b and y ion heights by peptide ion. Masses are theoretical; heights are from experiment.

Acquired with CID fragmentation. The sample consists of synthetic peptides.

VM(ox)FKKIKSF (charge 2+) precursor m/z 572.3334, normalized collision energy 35
166.086; 156 [y1] | 247.111; 94 [b2] | 253.118; 281 [y2] | 375.747; 31 [y6^2] | 381.213; 156 [y3] | 394.180; 62 [b3] | 446.278; 999 [b7^2] | 449.281; 187 [y7^2]
489.794; 624 [b8^2] | 494.297; 94 [y4] | 522.799; 437 [y8^2] | 622.392; 156 [y5] | 650.369; 94 [b5] | 750.487; 125 [y6] | 763.453; 219 [b6] | 891.548; 312 [b7]
897.556; 437 [y7] | 978.581; 94 [b8]

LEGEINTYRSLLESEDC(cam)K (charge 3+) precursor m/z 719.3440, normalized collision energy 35
243.134; 60 [b2] | 300.155; 10 [b3] | 307.143; 50 [y2] | 422.170; 20 [y3] | 429.198; 30 [b4] | 538.772; 20 [b9^2] | 542.282; 20 [b5] | 551.213; 20 [y4]
582.288; 30 [b10^2] | 618.798; 20 [y10^2] | 638.245; 140 [y5] | 695.372; 60 [b12^2] | 700.330; 40 [y11^2] | 750.854; 70 [y12^2] | 759.894; 50 [b13^2] | 767.288; 110 [y6]
807.875; 170 [y13^2] | 864.417; 180 [y14^2] | 867.931; 20 [b15^2] | 880.372; 160 [y7] | 925.444; 70 [b16^2] | 928.938; 30 [y15^2] | 957.449; 999 [y16^2] | 1021.970; 90 [y17^2]
1080.488; 20 [y9] | 1163.569; 10 [b10] | 1276.653; 10 [b11]

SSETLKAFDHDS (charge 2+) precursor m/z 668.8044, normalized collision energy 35
304.114; 20 [b3] | 358.136; 110 [y3] | 359.193; 30 [b7^2] | 405.162; 50 [b4] | 410.185; 20 [y7^2] | 466.727; 70 [y8^2] | 473.163; 110 [y4] | 490.240; 40 [b9^2]
517.251; 80 [y9^2] | 518.246; 70 [b5] | 558.770; 300 [b10^2] | 581.772; 100 [y10^2] | 616.283; 999 [b11^2] | 620.231; 150 [y5] | 625.288; 160 [y11^2] | 646.341; 40 [b6]
691.268; 230 [y6] | 717.378; 110 [b7] | 819.363; 280 [y7] | 864.446; 150 [b8] | 932.447; 110 [y8] | 979.473; 260 [b9] | 1033.495; 90 [y9] | 1116.532; 50 [b10]
1162.537; 20 [y10]

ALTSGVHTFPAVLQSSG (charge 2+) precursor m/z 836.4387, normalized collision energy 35
286.176; 20 [b3] | 373.208; 20 [b4] | 378.162; 80 [y4] | 384.206; 20 [b8^2] | 430.230; 20 [b5] | 491.246; 290 [y5] | 506.267; 20 [b10^2] | 529.298; 30 [b6]
541.785; 90 [b11^2] | 572.293; 20 [y11^2] | 590.314; 90 [y6] | 591.319; 300 [b12^2] | 621.828; 50 [y12^2] | 647.861; 260 [b13^2] | 650.338; 40 [y13^2] | 661.352; 60 [y7]
666.357; 60 [b7] | 693.854; 100 [y14^2] | 711.891; 380 [b14^2] | 744.378; 170 [y15^2] | 755.407; 579 [b15^2] | 758.404; 589 [y8] | 767.405; 190 [b8] | 798.923; 969 [b16^2]
800.920; 250 [y16^2] | 905.473; 50 [y9] | 914.473; 539 [b9] | 1006.520; 40 [y10] | 1011.526; 60 [b10] | 1082.563; 200 [b11] | 1143.579; 70 [y11] | 1181.631; 999 [b12]
1242.648; 50 [y12] | 1294.715; 410 [b13] | 1299.669; 60 [y13] | 1386.701; 40 [y14] | 1422.774; 70 [b14]

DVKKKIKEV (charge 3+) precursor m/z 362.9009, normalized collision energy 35
215.103; 31 [b2] | 247.129; 31 [y2] | 300.197; 138 [b5^2] | 308.705; 108 [y5^2] | 343.198; 31 [b3] | 356.739; 999 [b6^2] | 372.753; 31 [y6^2] | 420.787; 77 [b7^2]
436.800; 615 [y7^2] | 471.293; 61 [b4] | 485.308; 92 [b8^2] | 486.334; 215 [y8^2] | 488.308; 77 [y4] | 616.403; 31 [y5]

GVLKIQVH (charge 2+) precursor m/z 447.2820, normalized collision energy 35
156.077; 559 [y1] | 157.097; 110 [b2] | 255.145; 170 [y2] | 256.184; 20 [b5^2] | 270.181; 90 [b3] | 312.695; 130 [y5^2] | 369.747; 999 [b7^2] | 383.204; 110 [y3]
398.276; 70 [b4] | 418.771; 70 [y7^2] | 496.288; 739 [y4] | 511.360; 150 [b5] | 624.383; 470 [y5] | 639.419; 100 [b6] | 737.467; 300 [y6] | 738.487; 749 [b7]

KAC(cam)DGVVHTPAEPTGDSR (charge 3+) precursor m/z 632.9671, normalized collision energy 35
262.151; 753 [y2] | 316.654; 39 [y6^2] | 360.170; 13 [b3] | 381.175; 13 [y7^2] | 434.199; 272 [y4] | 465.220; 182 [y9^2] | 475.197; 246 [b4] | 484.735; 428 [b9^2]
515.744; 104 [y10^2] | 532.218; 26 [b5] | 533.261; 39 [b10^2] | 535.247; 39 [y5] | 568.779; 78 [b11^2] | 584.273; 130 [y11^2] | 681.827; 26 [b13^2] | 683.341; 13 [y13^2]
711.852; 195 [y14^2] | 730.355; 195 [b7] | 732.351; 65 [b14^2] | 760.862; 104 [b15^2] | 761.342; 117 [y7] | 769.366; 91 [y15^2] | 818.375; 999 [b16^2] | 832.380; 91 [y8]
849.381; 130 [y16^2] | 861.891; 26 [b17^2] | 867.414; 156 [b8] | 884.900; 350 [y17^2] | 929.432; 714 [y9] | 968.462; 246 [b9] | 1030.480; 91 [y10] | 1136.552; 13 [b11]
1265.594; 26 [b12] | 1266.607; 26 [y12]

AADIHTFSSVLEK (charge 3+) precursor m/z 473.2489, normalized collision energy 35
143.081; 30 [b2] | 258.108; 10 [b3] | 378.687; 10 [b7^2] | 389.239; 10 [y3] | 524.277; 40 [y9^2] | 571.796; 10 [b11^2] | 575.340; 10 [y5] | 580.819; 40 [y10^2]
638.333; 999 [y11^2] | 662.372; 30 [y6] | 673.851; 240 [y12^2]

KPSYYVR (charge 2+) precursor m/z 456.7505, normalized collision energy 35
175.119; 100 [y1] | 226.155; 150 [b2] | 274.187; 30 [y2] | 313.187; 10 [b3] | 344.177; 10 [y5^2] | 369.695; 10 [b6^2] | 392.703; 589 [y6^2] | 437.251; 80 [y3]
600.314; 110 [y4] | 639.314; 20 [b5] | 687.346; 350 [y5] | 738.382; 70 [b6] | 784.399; 999 [y6]

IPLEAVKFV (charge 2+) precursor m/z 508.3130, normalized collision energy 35
211.144; 90 [b2] | 265.155; 170 [y2] | 324.228; 30 [b3] | 393.250; 130 [y3] | 403.245; 40 [y7^2] | 449.773; 240 [b8^2] | 451.771; 999 [y8^2] | 453.271; 60 [b4]
492.318; 70 [y4] | 524.308; 30 [b5] | 563.355; 100 [y5] | 623.376; 90 [b6] | 692.398; 110 [y6] | 751.471; 190 [b7] | 805.482; 160 [y7] | 898.540; 40 [b8]
902.535; 80 [y8]

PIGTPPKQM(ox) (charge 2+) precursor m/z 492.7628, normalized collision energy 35
166.053; 50 [y1] | 211.144; 160 [b2] | 268.166; 70 [b3] | 294.112; 20 [y2] | 308.660; 20 [y5^2] | 369.213; 410 [b4] | 410.240; 40 [b8^2] | 422.207; 20 [y3]
466.266; 40 [b5] | 519.260; 40 [y4] | 616.312; 999 [y5] | 691.414; 40 [b7] | 717.360; 50 [y6] | 774.381; 450 [y7] | 819.472; 50 [b8] | 887.466; 20 [y8]

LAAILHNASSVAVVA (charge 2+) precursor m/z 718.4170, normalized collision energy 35
359.229; 20 [y4] | 482.334; 10 [b5] | 539.306; 40 [b11^2] | 545.329; 10 [y6] | 574.825; 400 [b12^2] | 619.393; 10 [b6] | 624.359; 689 [b13^2] | 632.361; 10 [y7]
661.875; 20 [y14^2] | 673.893; 999 [b14^2] | 703.398; 20 [y8] | 804.473; 20 [b8] | 817.441; 10 [y9] | 891.505; 20 [b9] | 978.537; 30 [b10] | 1077.605; 90 [b11]
1148.642; 70 [b12] | 1247.711; 60 [b13]

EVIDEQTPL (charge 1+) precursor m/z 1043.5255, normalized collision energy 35
457.229; 30 [b4] | 458.261; 20 [y4] | 586.272; 50 [b5] | 587.304; 60 [y5] | 702.330; 130 [y6] | 714.330; 110 [b6] | 815.378; 999 [b7] | 912.431; 10 [b8]